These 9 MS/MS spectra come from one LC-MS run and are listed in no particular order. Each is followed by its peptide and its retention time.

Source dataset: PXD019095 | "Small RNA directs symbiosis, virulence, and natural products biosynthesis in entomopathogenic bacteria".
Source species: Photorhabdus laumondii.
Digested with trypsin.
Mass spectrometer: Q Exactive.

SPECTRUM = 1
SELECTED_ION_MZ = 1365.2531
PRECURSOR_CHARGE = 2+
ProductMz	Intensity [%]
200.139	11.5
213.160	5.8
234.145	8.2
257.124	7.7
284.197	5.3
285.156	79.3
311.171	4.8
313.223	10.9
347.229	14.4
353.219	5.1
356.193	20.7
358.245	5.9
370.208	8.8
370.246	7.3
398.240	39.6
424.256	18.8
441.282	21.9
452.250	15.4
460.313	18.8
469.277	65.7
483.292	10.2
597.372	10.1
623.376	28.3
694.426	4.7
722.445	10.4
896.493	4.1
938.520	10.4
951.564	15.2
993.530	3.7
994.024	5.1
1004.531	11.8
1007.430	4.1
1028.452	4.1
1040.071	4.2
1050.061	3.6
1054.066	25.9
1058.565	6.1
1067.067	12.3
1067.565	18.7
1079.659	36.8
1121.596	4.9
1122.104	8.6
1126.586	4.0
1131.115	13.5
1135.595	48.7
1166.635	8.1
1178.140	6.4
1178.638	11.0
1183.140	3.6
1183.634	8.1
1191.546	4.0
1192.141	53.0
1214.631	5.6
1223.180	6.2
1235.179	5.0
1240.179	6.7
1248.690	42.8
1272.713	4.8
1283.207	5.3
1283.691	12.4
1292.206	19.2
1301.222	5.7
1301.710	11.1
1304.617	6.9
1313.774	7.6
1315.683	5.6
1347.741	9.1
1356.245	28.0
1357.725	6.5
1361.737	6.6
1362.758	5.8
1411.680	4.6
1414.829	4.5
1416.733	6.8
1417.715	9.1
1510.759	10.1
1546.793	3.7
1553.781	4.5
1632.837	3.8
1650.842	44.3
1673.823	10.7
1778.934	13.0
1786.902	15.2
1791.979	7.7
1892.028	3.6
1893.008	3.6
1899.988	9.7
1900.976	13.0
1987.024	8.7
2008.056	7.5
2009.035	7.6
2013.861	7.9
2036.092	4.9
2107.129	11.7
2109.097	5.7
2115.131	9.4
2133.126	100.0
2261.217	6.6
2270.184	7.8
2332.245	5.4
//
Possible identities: {"GQVLAKPGSIKPHTTFESEVYILSK": "99%"}
Peak identities:
200.139	internal AK
213.160	internal VL
234.145	y2
284.197	internal VLA
285.156	b3
313.223	internal LAK
347.229	y3
370.208	internal KPGS
370.246	a4
398.240	b4
441.282	a5
452.250	b5-NH3
460.313	y4
469.277	b5
483.292	internal PGSIK
597.372	b6
623.376	y5
694.426	b7
722.445	y6
896.493	b17^2
938.520	y8
951.564	b10
1004.531	b19^2
1054.066	b20^2
1067.067	y19^2
1067.565	y9
1079.659	b11
1122.104	y20-H2O^2
1126.586	b21-H2O^2
1131.115	y20^2
1135.595	b21^2
1166.635	y21^2
1183.140	b22-H2O^2
1183.634	b22-NH3^2
1192.141	b22^2
1214.631	y10
1223.180	y22^2
1240.179	b23-NH3^2
1248.690	b23^2
1272.713	y23^2
1283.691	b24-NH3^2
1292.206	b24^2
1313.774	b13
1315.683	y11
1356.245	prec-H2O^2
1414.829	b14
1416.733	y12
1417.715	y12 13C
1553.781	y13
1632.837	y14-H2O
1650.842	y14
1778.934	y15
1791.979	b17
1892.028	y16
1893.008	y16 13C
2008.056	b19
2009.035	b19 13C
2036.092	y18
2107.129	b20
2115.131	y19-H2O
2133.126	y19
2261.217	y20
2270.184	b21
2332.245	y21
RT (min): 41.2

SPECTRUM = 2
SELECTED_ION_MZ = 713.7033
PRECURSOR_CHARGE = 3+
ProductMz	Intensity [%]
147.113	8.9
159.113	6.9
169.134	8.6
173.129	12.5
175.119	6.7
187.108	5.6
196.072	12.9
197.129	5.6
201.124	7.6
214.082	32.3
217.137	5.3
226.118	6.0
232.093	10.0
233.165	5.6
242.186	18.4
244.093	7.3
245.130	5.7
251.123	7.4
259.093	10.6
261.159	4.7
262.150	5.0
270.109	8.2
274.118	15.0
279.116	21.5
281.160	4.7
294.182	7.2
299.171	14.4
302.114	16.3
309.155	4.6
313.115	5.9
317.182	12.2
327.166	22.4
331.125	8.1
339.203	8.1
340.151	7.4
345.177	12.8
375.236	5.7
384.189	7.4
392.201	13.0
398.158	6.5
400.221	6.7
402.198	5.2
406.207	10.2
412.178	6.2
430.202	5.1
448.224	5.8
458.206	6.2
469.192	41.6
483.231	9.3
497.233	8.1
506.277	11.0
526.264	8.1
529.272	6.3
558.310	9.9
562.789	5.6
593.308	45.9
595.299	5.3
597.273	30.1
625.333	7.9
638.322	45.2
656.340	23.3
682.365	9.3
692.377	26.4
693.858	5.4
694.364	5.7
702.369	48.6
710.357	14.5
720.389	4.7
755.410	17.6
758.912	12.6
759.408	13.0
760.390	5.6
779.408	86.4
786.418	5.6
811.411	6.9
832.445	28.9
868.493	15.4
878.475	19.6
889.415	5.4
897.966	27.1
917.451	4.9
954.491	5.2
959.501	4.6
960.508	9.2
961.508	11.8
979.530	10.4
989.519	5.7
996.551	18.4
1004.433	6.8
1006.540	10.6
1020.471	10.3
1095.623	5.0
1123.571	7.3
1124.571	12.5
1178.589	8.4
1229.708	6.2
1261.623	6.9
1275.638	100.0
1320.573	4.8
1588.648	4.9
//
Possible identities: {"GSSLMFLKPGDQVSVSMLSR": "99%"}
Peak identities:
159.113	internal VS-CO
173.129	internal SL-CO
175.119	y1
187.108	internal VS
201.124	internal SL
214.082	b3-H2O
217.137	internal LM-CO
232.093	b3
233.165	internal FL-CO
242.186	internal LK
244.093	internal DQ
245.130	internal LM
251.123	internal MF-CO
261.159	internal FL
262.150	y2
270.109	internal PGD
279.116	internal MF
317.182	a4
327.166	b4-H2O
345.177	b4
375.236	y3
392.201	internal LMF
458.206	b5-H2O
497.233	internal PGDQV
506.277	y4
593.308	y5
638.322	y12^2
692.377	y6
693.858	y13-NH3^2
694.364	y13-NH3^2 13C
702.369	y13^2
758.912	y14^2
759.408	y14^2 13C
779.408	y7
832.445	y15^2
878.475	y8
897.966	y16^2
1006.540	y9
1178.589	y11
1261.623	b12
1275.638	y12
RT (min): 56.8

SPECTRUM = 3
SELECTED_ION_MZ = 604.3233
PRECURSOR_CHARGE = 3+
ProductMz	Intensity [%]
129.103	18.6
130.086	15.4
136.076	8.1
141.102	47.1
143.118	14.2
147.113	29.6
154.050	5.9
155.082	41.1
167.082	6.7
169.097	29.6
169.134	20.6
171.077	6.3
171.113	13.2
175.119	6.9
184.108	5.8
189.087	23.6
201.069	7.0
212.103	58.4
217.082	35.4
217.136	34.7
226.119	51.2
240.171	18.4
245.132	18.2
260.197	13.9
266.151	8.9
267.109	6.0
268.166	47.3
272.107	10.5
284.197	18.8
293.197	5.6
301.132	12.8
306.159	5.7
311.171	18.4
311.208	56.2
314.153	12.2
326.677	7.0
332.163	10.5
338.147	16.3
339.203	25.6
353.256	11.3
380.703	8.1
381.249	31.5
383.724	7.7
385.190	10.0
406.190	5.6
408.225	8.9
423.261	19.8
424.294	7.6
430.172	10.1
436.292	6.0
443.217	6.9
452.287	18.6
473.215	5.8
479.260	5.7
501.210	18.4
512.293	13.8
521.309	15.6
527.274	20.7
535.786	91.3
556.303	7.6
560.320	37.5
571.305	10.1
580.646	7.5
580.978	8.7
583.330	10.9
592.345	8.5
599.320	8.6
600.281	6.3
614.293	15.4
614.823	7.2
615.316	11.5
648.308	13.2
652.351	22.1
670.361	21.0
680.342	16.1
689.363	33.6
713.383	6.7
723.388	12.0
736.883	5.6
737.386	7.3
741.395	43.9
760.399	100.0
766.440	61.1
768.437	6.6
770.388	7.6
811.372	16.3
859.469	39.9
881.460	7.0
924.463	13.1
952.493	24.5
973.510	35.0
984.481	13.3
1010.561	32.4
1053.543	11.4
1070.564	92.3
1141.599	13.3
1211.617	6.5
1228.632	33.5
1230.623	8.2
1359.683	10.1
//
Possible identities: {"APGILMSAPNVAEHYLK": "99%"}
Peak identities:
129.103	y1-H2O
130.086	y1-NH3
136.076	imm Y
141.102	a2
143.118	internal GI-CO
147.113	y1
155.082	internal PG
169.097	b2
171.113	internal GI
184.108	internal PN-CO
212.103	internal PN
217.136	internal LM-CO
226.119	b3
245.132	internal LM
260.197	y2
267.109	internal EH
268.166	internal PGI
284.197	internal GIL
301.132	internal HY
311.171	internal PNV
311.208	a4
314.153	internal LMS-H2O
332.163	internal LMS
338.147	internal AEH
339.203	b4
380.703	y6^2
381.249	internal PGIL
423.261	y3
424.294	a5
430.172	internal EHY
452.287	b5
501.210	internal AEHY
512.293	internal PGILM
527.274	y9-NH3^2
535.786	y9^2
560.320	y4
571.305	y10^2
580.646	y16^3
580.978	y16^3 13C
583.330	b6
599.320	internal PGILMS
614.823	y11^2
648.308	internal PNVAEH
652.351	b7-H2O
670.361	b7
680.342	y12^2
689.363	y5
723.388	b8-H2O
736.883	y13^2
737.386	y13^2 13C
741.395	b8
760.399	y6
859.469	y7
952.493	b10
973.510	y8
1053.543	y9-NH3
1070.564	y9
1141.599	y10
1211.617	y11-NH3
1228.632	y11
1359.683	y12
RT (min): 53.0

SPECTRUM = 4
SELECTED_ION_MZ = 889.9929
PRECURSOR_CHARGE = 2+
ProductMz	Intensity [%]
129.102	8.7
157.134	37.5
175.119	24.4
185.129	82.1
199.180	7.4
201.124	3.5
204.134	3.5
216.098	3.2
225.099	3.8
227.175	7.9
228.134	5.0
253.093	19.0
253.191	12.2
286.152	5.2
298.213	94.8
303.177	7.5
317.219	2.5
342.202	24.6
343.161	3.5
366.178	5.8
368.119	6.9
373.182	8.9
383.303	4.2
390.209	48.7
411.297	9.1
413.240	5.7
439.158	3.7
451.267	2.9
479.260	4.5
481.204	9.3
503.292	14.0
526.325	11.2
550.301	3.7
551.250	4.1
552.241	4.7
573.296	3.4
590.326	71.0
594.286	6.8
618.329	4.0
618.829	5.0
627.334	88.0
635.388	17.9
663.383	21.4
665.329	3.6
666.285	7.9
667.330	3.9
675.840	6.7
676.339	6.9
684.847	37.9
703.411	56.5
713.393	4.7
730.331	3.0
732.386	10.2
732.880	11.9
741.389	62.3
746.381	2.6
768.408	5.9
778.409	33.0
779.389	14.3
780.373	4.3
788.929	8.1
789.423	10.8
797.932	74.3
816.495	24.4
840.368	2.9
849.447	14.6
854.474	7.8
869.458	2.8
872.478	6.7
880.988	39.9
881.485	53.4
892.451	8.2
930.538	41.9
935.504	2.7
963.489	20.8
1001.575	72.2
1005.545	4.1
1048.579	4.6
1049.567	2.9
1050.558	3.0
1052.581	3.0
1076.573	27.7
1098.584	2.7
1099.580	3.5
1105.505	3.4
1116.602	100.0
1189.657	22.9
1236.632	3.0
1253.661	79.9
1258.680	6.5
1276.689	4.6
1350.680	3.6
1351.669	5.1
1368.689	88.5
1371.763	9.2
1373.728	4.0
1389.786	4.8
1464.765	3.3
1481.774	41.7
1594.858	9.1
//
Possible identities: {"AIILDHDANIISISQR": "99%"}
Peak identities:
157.134	a2
175.119	y1
185.129	b2
199.180	internal II-CO
201.124	internal IS
216.098	internal SQ
225.099	internal DH-CO
227.175	internal II
228.134	internal NI
253.093	internal DH
286.152	y2-NH3
298.213	b3
303.177	y2
342.202	internal ILD
366.178	internal LDH
368.119	internal DHD
373.182	y3-NH3
383.303	a4
390.209	y3
411.297	b4
439.158	internal DHDA
479.260	internal ILDH
481.204	internal LDHD
503.292	y4
526.325	b5
573.296	y5-NH3
590.326	y5
618.329	y11-H2O^2
618.829	y11-H2O^2 13C
627.334	y11^2
635.388	a6
663.383	b6
675.840	y12-H2O^2
676.339	y12-NH3^2
684.847	y12^2
703.411	y6
732.386	y13-H2O^2
732.880	y13-NH3^2
741.389	y13^2
778.409	b7
788.929	y14-H2O^2
789.423	y14-NH3^2
797.932	y14^2
816.495	y7
849.447	b8
854.474	y15^2
880.988	prec-H2O^2
881.485	prec-NH3^2
930.538	y8
935.504	a9
963.489	b9
1001.575	y9
1048.579	a10
1049.567	a10 13C
1050.558	a10 13C2
1076.573	b10
1098.584	y10-H2O
1099.580	y10-NH3
1116.602	y10
1189.657	b11
1236.632	y11-NH3
1253.661	y11
1258.680	b12-H2O
1276.689	b12
1350.680	y12-H2O
1351.669	y12-NH3
1368.689	y12
1371.763	b13-H2O
1389.786	b13
1481.774	y13
1594.858	y14
RT (min): 45.7

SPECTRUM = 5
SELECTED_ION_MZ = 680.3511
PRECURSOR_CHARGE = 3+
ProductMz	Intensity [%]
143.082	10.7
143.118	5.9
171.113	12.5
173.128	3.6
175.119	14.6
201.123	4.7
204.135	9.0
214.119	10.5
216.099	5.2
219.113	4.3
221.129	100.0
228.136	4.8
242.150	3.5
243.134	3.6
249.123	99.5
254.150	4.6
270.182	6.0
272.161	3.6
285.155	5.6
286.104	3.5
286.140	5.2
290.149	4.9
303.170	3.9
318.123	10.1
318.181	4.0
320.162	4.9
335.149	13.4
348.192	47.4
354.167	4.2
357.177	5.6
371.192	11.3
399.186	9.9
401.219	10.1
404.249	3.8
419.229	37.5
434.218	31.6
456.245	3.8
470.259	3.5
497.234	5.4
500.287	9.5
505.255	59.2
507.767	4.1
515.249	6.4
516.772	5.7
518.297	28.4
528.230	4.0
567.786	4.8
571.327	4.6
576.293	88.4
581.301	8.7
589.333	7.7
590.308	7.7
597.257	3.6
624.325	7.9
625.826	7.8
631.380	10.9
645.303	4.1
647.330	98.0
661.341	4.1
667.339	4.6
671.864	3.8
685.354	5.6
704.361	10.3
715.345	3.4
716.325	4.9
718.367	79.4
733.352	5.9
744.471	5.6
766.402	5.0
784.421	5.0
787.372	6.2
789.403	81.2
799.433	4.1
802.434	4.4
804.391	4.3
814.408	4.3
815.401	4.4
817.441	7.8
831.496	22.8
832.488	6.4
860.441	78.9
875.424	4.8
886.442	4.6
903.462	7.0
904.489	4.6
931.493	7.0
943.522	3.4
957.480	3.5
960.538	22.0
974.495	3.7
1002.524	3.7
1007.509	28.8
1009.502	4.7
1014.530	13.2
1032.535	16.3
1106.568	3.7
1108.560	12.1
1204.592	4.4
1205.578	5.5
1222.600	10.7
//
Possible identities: {"TFVAVADLNTFAAAAAAVC[+57.0215]R": "99%"}
Peak identities:
143.082	internal AA
143.118	internal VA-CO
171.113	internal VA
175.119	y1
214.119	internal AAA
216.099	internal NT
219.113	internal FA
221.129	a2
228.136	internal LN
242.150	internal AVA
249.123	b2
270.182	internal VAV
285.155	internal AAAA
286.140	internal VAD
290.149	internal FAA
318.123	y2-NH3
318.181	internal FVA
320.162	internal TFA
335.149	y2
348.192	b3
357.177	internal AVAD
401.219	b4-H2O
419.229	b4
434.218	y3
500.287	b5-H2O
505.255	y4
518.297	b5
571.327	b6-H2O
576.293	y5
589.333	b6
647.330	y6
704.361	b7
718.367	y7
789.403	y8
799.433	b8-H2O
817.441	b8
860.441	y9
931.493	b9
1007.509	y10
1014.530	b10-H2O
1032.535	b10
1108.560	y11
1204.592	y12-H2O
1205.578	y12-NH3
1222.600	y12
RT (min): 83.6

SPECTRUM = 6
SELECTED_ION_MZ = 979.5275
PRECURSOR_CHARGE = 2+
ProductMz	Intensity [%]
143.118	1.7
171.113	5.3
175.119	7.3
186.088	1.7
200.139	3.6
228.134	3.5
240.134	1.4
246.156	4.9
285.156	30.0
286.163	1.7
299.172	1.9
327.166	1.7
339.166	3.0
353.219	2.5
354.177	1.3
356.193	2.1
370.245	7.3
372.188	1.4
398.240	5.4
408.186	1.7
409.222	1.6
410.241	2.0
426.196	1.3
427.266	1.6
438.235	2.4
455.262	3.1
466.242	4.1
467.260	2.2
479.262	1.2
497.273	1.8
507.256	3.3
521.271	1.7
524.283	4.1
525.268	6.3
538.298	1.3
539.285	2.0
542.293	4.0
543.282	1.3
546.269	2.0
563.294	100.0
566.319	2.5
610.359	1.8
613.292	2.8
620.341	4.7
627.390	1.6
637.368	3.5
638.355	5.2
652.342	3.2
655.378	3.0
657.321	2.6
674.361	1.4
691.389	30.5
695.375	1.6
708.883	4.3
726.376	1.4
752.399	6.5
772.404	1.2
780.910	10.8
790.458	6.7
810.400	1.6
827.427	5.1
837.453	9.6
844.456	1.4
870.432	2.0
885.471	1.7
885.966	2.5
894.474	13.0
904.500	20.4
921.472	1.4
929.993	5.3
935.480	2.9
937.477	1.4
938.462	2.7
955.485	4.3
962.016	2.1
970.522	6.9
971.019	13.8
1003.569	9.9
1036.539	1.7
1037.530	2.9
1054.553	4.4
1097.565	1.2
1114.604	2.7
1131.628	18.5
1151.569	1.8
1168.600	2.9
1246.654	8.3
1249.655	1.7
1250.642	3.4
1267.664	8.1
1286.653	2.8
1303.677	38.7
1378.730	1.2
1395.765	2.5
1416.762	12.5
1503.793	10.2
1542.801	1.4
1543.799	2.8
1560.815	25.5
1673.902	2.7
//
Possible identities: {"VANLGSLGDQVNVKPGYAR": "99%"}
Peak identities:
143.118	a2
171.113	b2
175.119	y1
186.088	internal AN
200.139	internal NL-CO
228.134	internal NL
246.156	y2
285.156	b3
286.163	b3 13C
299.172	internal ANL
356.193	internal ANLG
370.245	a4
372.188	internal NLGS
398.240	b4
409.222	y3
427.266	a5
438.235	b5-NH3
455.262	b5
466.242	y4
524.283	b6-H2O
525.268	b6-NH3
542.293	b6
546.269	y5-NH3
563.294	y5
566.319	y10^2
627.390	a7
637.368	b7-H2O
638.355	b7-NH3
652.342	y12^2
655.378	b7
674.361	y6-NH3
691.389	y6
695.375	b8-NH3
708.883	y13^2
752.399	y14^2
772.404	y15-NH3^2
780.910	y15^2
790.458	y7
810.400	b9-NH3
827.427	b9
837.453	y16^2
885.471	y17-H2O^2
885.966	y17-NH3^2
894.474	y17^2
904.500	y8
921.472	y18-NH3^2
929.993	y18^2
937.477	b10-H2O
938.462	b10-NH3
955.485	b10
970.522	prec-H2O^2
971.019	prec-NH3^2
1003.569	y9
1036.539	b11-H2O
1037.530	b11-NH3
1054.553	b11
1114.604	y10-NH3
1131.628	y10
1151.569	b12-NH3
1168.600	b12
1246.654	y11
1249.655	b13-H2O
1250.642	b13-NH3
1267.664	b13
1286.653	y12-NH3
1303.677	y12
1378.730	b14-NH3
1395.765	b14
1416.762	y13
1503.793	y14
1542.801	y15-H2O
1543.799	y15-NH3
1560.815	y15
1673.902	y16
RT (min): 35.4

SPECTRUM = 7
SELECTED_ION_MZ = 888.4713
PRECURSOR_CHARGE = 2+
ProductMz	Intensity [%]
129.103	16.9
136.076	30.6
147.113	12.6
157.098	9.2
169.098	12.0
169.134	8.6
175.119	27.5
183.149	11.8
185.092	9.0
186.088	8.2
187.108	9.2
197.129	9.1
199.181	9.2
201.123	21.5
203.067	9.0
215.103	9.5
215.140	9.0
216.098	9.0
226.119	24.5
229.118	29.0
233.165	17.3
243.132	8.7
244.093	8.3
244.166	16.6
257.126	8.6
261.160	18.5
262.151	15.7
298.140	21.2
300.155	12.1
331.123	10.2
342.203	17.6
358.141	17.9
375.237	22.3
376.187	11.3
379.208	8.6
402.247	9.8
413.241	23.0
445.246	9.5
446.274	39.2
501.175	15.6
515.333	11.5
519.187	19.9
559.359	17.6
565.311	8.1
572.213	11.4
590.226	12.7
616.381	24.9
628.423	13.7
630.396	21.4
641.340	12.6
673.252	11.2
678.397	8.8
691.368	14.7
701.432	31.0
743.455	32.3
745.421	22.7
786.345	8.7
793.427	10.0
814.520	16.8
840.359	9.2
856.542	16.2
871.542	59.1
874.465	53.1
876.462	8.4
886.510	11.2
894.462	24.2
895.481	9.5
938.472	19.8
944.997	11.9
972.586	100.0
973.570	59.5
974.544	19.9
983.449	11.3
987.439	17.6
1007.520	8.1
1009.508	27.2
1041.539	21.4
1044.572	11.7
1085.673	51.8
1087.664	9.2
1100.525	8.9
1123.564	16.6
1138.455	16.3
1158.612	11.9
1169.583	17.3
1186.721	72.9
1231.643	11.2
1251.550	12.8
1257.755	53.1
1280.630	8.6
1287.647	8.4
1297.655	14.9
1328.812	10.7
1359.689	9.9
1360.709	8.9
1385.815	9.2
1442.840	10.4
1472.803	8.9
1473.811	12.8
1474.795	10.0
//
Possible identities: {"SDMGGAATLTGALALAISR": "99%"}
Peak identities:
175.119	y1
186.088	internal GGA
203.067	b2
257.126	internal GGAA
262.151	y2
375.237	y3
446.274	y4
501.175	b6-H2O
519.187	b6
559.359	y5
572.213	b7-H2O
590.226	b7
630.396	y6
786.345	b9-H2O
814.520	y8
871.542	y9
972.586	y10
1085.673	y11
1186.721	y12
1257.755	y13
1385.815	y15
1442.840	y16
RT (min): 72.9

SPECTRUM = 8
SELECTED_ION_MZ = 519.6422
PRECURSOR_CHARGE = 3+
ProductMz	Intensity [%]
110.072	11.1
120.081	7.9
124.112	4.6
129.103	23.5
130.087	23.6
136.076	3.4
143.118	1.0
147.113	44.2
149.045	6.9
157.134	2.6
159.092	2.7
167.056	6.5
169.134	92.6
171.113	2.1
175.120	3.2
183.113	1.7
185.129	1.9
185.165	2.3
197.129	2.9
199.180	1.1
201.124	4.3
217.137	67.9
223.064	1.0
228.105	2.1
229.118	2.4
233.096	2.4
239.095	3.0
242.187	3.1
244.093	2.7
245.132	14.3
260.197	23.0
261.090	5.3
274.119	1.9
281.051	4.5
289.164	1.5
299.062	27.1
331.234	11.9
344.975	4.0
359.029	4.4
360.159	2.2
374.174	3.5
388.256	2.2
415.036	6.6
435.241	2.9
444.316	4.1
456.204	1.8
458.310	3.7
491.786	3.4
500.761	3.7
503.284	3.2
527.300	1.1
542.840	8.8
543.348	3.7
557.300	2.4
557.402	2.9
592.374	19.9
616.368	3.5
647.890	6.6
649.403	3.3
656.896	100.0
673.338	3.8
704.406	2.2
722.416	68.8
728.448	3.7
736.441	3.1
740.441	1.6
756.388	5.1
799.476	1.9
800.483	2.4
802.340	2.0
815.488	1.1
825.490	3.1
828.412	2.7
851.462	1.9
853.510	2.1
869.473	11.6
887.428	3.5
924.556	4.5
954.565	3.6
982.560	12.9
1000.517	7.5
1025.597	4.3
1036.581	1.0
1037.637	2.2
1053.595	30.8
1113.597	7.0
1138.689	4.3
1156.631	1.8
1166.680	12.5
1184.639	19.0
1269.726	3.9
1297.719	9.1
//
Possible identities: {"LMEVIREELLAIK": "99%"}
Peak identities:
129.103	y1-H2O
130.087	y1-NH3
147.113	y1
157.134	internal LA-CO
185.129	internal LA
201.124	internal EV-CO
217.137	a2
229.118	internal EV
233.096	internal ME-CO
242.187	y2-H2O
245.132	b2
260.197	y2
261.090	internal ME
331.234	y3
360.159	internal MEV
374.174	b3
444.316	y4
500.761	b8^2
542.840	y9^2
543.348	y9^2 13C
557.300	b9^2
557.402	y5
592.374	y10^2
647.890	y11-H2O^2
656.896	y11^2
722.416	y12^2
815.488	y7
954.565	y8-NH3
1000.517	b8
1113.597	b9
1269.726	a11
1297.719	b11
RT (min): 61.5

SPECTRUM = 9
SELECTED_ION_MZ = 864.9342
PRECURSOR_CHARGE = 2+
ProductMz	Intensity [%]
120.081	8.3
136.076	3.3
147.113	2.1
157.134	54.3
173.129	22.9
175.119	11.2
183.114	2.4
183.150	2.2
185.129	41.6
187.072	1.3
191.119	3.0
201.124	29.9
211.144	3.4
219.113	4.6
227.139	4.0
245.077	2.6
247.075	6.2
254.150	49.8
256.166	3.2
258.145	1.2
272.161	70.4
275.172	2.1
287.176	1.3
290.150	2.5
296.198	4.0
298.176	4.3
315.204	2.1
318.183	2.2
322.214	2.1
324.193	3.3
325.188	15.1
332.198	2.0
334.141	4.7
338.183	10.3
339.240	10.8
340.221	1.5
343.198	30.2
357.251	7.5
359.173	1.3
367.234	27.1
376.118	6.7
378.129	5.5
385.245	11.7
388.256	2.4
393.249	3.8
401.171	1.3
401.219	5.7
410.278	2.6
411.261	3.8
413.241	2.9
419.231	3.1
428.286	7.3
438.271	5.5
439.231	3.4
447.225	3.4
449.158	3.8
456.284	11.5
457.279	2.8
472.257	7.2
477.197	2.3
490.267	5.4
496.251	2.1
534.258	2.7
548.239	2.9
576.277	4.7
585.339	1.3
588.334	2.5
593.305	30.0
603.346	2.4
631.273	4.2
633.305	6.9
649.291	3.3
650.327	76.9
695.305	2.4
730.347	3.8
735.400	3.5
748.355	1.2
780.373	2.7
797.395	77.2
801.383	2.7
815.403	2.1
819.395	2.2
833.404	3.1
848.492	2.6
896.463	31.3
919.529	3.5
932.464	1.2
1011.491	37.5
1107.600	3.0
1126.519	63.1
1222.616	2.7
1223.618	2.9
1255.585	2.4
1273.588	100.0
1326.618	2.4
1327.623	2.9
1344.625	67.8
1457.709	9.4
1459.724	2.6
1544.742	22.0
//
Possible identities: {"AISLAFDDVFGPGTYR": "99%"}
Peak identities:
120.081	imm F
136.076	imm Y
157.134	a2
173.129	internal IS-CO
175.119	y1
183.114	internal IS-H2O
185.129	b2
191.119	internal AF-CO
201.124	internal IS
219.113	internal AF
254.150	b3-H2O
272.161	b3
332.198	internal LAF
334.141	internal AFD
338.183	y2
357.251	a4
359.173	internal FGPG
367.234	b4-H2O
378.129	internal FDD
385.245	b4
401.219	internal VFGP
419.231	internal SLAF
428.286	a5
438.271	b5-H2O
439.231	y3
447.225	internal LAFD
456.284	b5
457.279	b5 13C
477.197	internal FDDV
496.251	y4
576.277	y5-NH3
585.339	b6-H2O
593.305	y5
603.346	b6
633.305	y6-NH3
650.327	y6
780.373	y7-NH3
797.395	y7
815.403	b8-H2O
833.404	b8
896.463	y8
1011.491	y9
1126.519	y10
1255.585	y11-H2O
1273.588	y11
1326.618	y12-H2O
1327.623	y12-H2O 13C
1344.625	y12
1457.709	y13
1544.742	y14
RT (min): 66.6